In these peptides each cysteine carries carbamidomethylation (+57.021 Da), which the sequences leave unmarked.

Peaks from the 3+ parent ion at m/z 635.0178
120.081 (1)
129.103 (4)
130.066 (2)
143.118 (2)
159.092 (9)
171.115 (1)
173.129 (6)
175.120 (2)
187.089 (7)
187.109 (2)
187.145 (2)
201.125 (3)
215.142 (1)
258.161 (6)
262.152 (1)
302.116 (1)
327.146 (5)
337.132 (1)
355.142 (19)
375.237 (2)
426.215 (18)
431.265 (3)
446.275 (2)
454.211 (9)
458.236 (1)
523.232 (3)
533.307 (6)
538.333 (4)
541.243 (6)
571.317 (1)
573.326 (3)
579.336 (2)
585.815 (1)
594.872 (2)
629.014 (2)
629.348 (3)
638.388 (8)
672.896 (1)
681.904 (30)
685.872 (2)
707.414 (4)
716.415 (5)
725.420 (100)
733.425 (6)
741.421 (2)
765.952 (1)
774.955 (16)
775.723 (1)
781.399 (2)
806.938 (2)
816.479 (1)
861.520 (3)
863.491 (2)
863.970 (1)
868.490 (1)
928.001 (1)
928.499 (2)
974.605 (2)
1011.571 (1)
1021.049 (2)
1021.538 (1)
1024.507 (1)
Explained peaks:
159.092,W immonium
173.129,internal SL-CO
175.120,y1
187.109,internal VS
187.145,internal LT-CO
201.125,internal SL
215.142,internal LT
262.152,y2
327.146,a3
337.132,b3-H2O
355.142,b3
375.237,y3
426.215,a4
431.265,y8^2
446.275,y4
454.211,b4
523.232,b5-H2O
533.307,y5
538.333,y10^2
541.243,b5
585.815,b11^2
594.872,y11^2
629.014,precursor-H2O^3
629.348,precursor-NH3^3
638.388,y12^2
672.896,y13-H2O^2
681.904,y13^2
685.872,b13^2
716.415,y14-H2O^2
725.420,y14^2
733.425,y7
765.952,y15-H2O^2
774.955,y15^2
861.520,y8
974.605,y9
1024.507,b10-H2O
Possible peptides:
1. [Gln->pyro-Glu]-QGWVSSSLTLKVTSALSR [very high, 99%]
Theoretical neutral mass: 1902.0211 Da | Mass error: +5.5 ppm | Share of listed intensity explained: 84% | Backbone bonds with an ion: 14 of 17 | Neutral mass: 1902.032 Da | Stretches of unproven order: Q1-W3, V12-T13

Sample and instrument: The sample was obtained from Homo sapiens. The proteins had been digested by trypsin. Ion dissociation was performed by HCD.